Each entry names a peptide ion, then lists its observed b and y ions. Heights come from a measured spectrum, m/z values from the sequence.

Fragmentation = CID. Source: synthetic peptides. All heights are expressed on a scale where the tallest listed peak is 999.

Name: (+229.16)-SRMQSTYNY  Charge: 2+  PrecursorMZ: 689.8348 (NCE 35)
<peaks>
	[296.124 20] y2
	[366.705 20] b4++
	[410.221 10] b5++
	[460.745 50] b6++
	[473.303 20] b2
	[542.276 130] b7++
	[599.298 999] b8++
	[604.344 20] b3
	[732.402 30] b4
	[819.434 10] b5
	[920.482 30] b6
	[1062.467 10] y8
	[1083.545 70] b7
	[1197.588 10] b8
</peaks>

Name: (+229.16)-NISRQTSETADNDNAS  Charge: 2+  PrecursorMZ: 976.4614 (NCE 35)
<peaks>
	[344.213 20] b1
	[457.297 40] b2
	[573.309 50] b8++
	[623.833 70] b9++
	[635.227 30] y6
	[659.352 80] b10++
	[700.430 40] b4
	[704.800 30] y13++
	[706.264 20] y7
	[716.865 869] b11++
	[748.316 40] y14++
	[773.887 170] b12++
	[807.312 20] y8
	[831.400 999] b13++
	[888.422 490] b14++
	[923.940 500] b15++
	[929.537 60] b6
	[936.354 50] y9
	[1016.569 30] b7
	[1145.611 80] b8
	[1246.659 40] b9
	[1317.696 50] b10
	[1432.723 90] b11
	[1495.625 10] y14
	[1546.766 20] b12
	[1661.793 10] b13
</peaks>

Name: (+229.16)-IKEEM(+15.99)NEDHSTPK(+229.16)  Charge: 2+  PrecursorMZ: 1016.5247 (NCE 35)
<peaks>
	[343.254 20] b1
	[376.276 360] y1
	[457.251 20] y6++
	[471.349 50] b2
	[473.328 839] y2
	[560.281 20] b7++
	[574.376 839] y3
	[600.392 20] b3
	[617.795 30] b8++
	[652.311 20] y9++
	[661.408 460] y4
	[686.324 30] b9++
	[716.832 130] y10++
	[729.434 20] b4
	[780.364 30] b11++
	[781.354 30] y11++
	[798.467 60] y5
	[828.890 440] b12++
	[845.401 70] y12++
	[876.470 80] b5
	[913.494 999] y6
	[990.513 260] b6
	[1042.537 50] y7
	[1119.555 20] b7
	[1156.580 60] y8
	[1234.582 20] b8
	[1303.615 10] y9
	[1371.641 80] b9
	[1432.658 40] y10
	[1559.721 20] b11
	[1561.700 80] y11
	[1656.774 40] b12
	[1689.795 50] y12
</peaks>

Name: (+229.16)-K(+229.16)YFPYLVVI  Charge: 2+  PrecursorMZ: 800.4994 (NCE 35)
<peaks>
	[579.342 80] b5++
	[635.884 400] b6++
	[685.418 999] b7++
	[734.952 749] b8++
	[897.560 30] b3
	[1157.676 10] b5
	[1270.760 20] b6
	[1369.828 20] b7
</peaks>